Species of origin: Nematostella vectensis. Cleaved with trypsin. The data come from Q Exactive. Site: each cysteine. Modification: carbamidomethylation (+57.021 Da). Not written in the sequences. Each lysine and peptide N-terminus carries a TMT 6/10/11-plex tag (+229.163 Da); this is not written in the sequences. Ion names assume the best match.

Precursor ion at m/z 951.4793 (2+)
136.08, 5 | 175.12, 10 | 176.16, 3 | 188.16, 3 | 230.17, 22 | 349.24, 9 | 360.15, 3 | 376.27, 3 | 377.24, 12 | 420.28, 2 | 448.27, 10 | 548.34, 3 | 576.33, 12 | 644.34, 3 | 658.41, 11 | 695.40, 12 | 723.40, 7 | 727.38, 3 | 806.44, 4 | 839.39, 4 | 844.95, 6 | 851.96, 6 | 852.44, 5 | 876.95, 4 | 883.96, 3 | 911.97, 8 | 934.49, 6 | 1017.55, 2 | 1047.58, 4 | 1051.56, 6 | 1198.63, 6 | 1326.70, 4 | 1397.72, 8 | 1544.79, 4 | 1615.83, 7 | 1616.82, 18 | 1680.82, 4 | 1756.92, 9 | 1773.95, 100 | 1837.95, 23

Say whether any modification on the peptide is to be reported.
Yes, modified as follows: oxidation on M5 and oxidation on M8.

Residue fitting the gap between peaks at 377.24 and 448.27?
The observed gap, 71.03, agrees with the residue mass of alanine (A), 71.04.

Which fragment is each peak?
175.12: y(1), 230.17: cleaved tag, 349.24: a(1), 377.24: b(1), 420.28: a(2), 448.27: b(2), 548.34: a(3), 576.33: b(3), 644.34: y(5), 695.40: a(4), 723.40: b(4), 727.38: y(6)-CH4SO, 806.44: b(5)-CH4SO, 934.49: b(6)-CH4SO, 1047.58: b(7)-CH4SO

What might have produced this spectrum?
* FAQFM[Oxidation]QLM[Oxidation]NNQLR	almost certain, 99%

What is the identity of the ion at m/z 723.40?
The annotation at m/z 723.40 is b(4), which stands for the first 4 residues (FAQF), charge 1+.